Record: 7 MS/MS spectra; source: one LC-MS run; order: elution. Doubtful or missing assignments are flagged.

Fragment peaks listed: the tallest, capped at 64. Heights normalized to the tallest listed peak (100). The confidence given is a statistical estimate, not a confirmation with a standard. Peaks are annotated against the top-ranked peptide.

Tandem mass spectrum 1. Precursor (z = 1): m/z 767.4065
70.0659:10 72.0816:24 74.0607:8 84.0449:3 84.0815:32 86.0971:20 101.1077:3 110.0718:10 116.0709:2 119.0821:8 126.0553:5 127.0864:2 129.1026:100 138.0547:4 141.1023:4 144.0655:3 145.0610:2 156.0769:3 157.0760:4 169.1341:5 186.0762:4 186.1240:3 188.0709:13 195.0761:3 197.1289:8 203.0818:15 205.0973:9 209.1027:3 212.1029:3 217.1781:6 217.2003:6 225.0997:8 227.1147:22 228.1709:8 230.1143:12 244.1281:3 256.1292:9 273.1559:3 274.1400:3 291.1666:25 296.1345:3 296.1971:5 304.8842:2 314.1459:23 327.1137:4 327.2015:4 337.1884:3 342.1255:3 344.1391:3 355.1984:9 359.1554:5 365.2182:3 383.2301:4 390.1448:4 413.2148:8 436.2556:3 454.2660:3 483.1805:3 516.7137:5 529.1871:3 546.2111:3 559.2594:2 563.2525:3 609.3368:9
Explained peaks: 227.11 y2 +HA; 314.15 y3 +S; 413.21 y4 +V; 609.34 y6 +PV; 256.13 b3 +SAP; 355.20 b4 +V; 454.27 b5 +V; 209.10 y2-H2O; 296.13 y3-H2O; 337.19 b4-H2O; 436.26 b5-H2O; 327.20 a4; 296.20 internal-PVV; 383.23 internal-PVVS; 70.07 P immonium; 72.08 V immonium; 110.07 H immonium
Possible identities:
1) SAPVVSHA	0.95

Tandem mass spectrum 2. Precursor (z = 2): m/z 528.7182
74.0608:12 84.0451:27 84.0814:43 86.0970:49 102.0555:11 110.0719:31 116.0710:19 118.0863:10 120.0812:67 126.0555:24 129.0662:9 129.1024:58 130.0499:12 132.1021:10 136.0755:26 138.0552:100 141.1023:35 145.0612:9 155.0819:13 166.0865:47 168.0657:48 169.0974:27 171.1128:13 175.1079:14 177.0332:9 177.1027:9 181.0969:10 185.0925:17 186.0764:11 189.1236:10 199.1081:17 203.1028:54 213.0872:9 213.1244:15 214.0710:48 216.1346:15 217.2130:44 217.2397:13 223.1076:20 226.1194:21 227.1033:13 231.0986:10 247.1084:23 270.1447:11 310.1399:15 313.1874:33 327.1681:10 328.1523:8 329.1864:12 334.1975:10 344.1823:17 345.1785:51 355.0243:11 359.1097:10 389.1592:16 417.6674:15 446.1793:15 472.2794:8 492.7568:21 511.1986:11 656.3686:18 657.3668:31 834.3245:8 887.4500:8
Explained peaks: none made
Possible identities: unknown

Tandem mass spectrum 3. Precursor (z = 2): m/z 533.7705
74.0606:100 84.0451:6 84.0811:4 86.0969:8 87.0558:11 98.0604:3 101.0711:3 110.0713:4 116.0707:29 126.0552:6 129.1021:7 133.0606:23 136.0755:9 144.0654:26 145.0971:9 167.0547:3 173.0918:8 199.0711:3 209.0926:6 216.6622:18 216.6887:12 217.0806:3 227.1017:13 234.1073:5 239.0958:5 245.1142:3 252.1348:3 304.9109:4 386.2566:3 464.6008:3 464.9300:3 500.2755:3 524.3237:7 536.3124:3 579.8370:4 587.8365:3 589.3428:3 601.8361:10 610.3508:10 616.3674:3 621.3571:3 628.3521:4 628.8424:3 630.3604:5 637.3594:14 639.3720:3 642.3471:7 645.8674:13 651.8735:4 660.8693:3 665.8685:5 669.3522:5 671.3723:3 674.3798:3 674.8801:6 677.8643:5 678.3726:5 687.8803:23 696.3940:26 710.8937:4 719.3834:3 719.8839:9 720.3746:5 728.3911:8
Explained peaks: none made
Possible identities: unassigned

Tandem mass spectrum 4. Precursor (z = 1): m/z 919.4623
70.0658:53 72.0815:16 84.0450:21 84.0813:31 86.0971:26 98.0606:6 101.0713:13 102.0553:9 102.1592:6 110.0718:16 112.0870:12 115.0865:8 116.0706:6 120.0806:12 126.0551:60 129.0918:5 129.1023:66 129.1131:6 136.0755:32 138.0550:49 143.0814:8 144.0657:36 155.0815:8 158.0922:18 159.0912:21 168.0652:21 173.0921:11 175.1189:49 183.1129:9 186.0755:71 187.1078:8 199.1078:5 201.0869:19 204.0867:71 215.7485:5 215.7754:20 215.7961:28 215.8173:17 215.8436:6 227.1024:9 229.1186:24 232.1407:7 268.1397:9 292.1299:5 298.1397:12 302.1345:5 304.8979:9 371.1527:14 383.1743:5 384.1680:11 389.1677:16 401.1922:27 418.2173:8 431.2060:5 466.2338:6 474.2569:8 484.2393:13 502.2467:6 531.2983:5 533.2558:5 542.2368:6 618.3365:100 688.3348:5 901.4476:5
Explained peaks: 175.12 y1 +R; 232.14 y2 +G; 418.22 y3 +W; 531.30 y4 +L; 618.34 y5 +S; 187.11 b2 +SV; 302.13 b3 +D; 389.17 b4 +S; 502.25 b5 +L; 688.33 b6 +W; 371.15 b4-H2O; 484.24 b5-H2O; 474.26 a5; 901.45 parent-H2O; 72.08 V immonium; 86.10 L/I immonium; 112.09 R-NH3 immonium; 129.11 R immonium; 159.09 W immonium
Possible identities:
1) SVDSLWGR	0.98

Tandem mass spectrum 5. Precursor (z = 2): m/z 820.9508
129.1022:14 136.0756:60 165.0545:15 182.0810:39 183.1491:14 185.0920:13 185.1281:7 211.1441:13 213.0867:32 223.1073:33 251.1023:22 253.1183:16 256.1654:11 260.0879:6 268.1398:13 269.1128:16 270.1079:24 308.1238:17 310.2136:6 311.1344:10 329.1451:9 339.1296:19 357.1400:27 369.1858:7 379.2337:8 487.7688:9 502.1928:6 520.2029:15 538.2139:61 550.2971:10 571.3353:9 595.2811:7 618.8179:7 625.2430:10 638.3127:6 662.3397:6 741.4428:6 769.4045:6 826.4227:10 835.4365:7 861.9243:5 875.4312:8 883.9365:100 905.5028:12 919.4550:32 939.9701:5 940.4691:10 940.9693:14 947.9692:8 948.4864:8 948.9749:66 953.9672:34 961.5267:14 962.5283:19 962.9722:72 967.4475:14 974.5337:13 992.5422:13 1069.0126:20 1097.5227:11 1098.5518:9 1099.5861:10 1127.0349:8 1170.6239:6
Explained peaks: 253.12 y2 +YA; 256.17 b3 +AAI; 905.50 b9; 992.54 b10 +S; 974.53 b10-H2O; 487.77 b10-H2O++; 136.08 Y immonium
Possible identities:
1) AAIVKTSYASPIVSYA	0.60
2) something unlisted	0.40

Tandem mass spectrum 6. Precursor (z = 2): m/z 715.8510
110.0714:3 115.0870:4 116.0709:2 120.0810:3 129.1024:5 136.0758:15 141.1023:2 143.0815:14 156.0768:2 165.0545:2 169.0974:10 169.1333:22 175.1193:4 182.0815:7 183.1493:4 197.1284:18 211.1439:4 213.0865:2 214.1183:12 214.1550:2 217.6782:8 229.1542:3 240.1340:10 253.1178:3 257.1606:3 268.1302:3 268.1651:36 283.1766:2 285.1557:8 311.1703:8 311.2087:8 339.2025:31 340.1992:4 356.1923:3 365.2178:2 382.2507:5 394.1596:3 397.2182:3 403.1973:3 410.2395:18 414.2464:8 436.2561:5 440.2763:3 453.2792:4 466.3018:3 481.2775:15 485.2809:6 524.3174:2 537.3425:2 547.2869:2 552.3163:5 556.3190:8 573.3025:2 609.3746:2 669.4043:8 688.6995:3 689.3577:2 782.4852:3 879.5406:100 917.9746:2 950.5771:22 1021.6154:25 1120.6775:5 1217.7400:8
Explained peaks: 182.08 y1 +Y; 253.12 y2 +A; 143.08 b2 +AA; 214.12 b3 +A; 285.16 b4 +A; 547.29 b6 +YV; 689.36 b8 +AA; 115.09 a2; 257.16 a4; 136.08 Y immonium
Possible identities:
1) AAAAYVAAPAAYSAY	0.90

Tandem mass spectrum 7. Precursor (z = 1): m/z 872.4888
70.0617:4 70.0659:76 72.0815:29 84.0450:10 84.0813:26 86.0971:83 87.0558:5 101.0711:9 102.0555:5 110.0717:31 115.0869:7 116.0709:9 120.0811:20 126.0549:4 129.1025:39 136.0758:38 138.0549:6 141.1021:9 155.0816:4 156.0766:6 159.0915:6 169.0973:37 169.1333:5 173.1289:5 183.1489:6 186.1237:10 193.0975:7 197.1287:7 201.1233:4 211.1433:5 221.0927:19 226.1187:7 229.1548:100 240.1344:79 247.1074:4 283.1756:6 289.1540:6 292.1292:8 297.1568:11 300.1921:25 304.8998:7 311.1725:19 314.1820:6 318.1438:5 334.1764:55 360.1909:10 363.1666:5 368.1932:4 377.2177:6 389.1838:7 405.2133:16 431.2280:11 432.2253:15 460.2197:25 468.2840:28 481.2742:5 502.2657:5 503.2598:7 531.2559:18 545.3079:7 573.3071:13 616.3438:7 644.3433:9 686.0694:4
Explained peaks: 229.15 y2 +PL; 300.19 y3 +A; 468.28 y5 +PA; 221.09 b2 +GY; 334.18 b3 +I; 405.21 b4 +A; 502.27 b5 +P; 573.31 b6 +A; 644.34 b7 +A; 211.14 y2-H2O; 193.10 a2; 377.22 a4; 545.31 a6; 616.34 a7; 141.10 internal-AP-CO; 169.10 internal-AP; 240.13 internal-APA; 311.17 internal-APAA; 70.07 P immonium; 86.10 L/I immonium; 136.08 Y immonium
Possible identities:
1) GYIAPAAPL	0.90

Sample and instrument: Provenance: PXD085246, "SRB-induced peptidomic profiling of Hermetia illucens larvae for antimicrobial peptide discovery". The sample comes from Hermetia illucens. No protease was used to prepare these peptides. Instrument: Q Exactive HF-X, HCD.